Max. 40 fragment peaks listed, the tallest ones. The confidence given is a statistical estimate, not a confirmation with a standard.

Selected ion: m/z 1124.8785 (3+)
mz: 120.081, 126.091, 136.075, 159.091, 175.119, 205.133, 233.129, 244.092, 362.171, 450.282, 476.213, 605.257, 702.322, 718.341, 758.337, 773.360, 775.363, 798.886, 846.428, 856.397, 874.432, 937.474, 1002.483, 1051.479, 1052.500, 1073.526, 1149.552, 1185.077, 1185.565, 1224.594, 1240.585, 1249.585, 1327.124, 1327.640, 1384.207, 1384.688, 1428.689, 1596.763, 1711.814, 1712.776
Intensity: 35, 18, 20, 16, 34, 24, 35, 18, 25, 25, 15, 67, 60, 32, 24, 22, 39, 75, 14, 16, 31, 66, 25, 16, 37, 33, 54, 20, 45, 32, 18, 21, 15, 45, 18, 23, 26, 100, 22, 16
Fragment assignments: -
Best candidate: unassigned
Observed mass: 3371.614 Da

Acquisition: Protease for the digest: trypsin. Fragmentation = HCD.